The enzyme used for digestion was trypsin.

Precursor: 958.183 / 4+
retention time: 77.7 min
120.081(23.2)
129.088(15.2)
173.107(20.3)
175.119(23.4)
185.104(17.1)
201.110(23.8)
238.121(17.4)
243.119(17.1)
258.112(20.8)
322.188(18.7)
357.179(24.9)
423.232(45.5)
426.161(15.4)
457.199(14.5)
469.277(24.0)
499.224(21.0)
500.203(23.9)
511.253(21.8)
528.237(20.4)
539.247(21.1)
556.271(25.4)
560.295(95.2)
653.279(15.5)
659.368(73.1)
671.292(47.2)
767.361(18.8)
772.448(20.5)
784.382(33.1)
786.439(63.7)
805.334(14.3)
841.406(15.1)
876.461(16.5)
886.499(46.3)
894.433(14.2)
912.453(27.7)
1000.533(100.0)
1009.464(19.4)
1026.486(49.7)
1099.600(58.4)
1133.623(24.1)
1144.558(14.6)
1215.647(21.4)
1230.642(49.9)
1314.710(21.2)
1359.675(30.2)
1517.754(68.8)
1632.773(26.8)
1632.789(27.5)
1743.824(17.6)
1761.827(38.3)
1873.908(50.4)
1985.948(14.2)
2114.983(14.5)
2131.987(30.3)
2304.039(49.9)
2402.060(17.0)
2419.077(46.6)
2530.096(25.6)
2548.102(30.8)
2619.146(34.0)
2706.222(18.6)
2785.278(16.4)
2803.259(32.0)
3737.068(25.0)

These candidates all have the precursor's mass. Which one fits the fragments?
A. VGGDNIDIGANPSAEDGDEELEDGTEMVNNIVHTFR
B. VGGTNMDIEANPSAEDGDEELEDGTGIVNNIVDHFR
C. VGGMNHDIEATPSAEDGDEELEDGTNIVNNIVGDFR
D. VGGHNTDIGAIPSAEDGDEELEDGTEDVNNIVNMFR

Which one? A, VGGDNIDIGANPSAEDGDEELEDGTEMVNNIVHTFR. Matched fragment ions of the b and y series: 20 for A, 3 for B, 2 for C and 2 for D.

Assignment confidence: 99%
Annotation: 120.081 imm. F, 175.119 y(1), 322.188 y(2), 357.179 internal-DIGA, 423.232 y(3), 426.161 b(5)-NH3, 500.203 internal-PSAED, 539.247 b(6)-NH3, 556.271 b(6), 560.295 y(4), 659.368 y(5), 671.292 b(7), 767.361 b(8)-NH3, 772.448 y(6), 784.382 b(8), 841.406 b(9), 886.499 y(7), 894.433 b(10)-H2O, 912.453 b(10), 1000.533 y(8), 1009.464 b(11)-NH3, 1026.486 b(11), 1099.600 y(9), 1230.642 y(10), 1359.675 y(11), 1517.754 y(13), 1632.773 y(14), 1743.824 y(15)-H2O, 1761.827 y(15), 1985.948 y(17)-H2O, 2114.983 y(18)-H2O, 2402.060 y(21)-H2O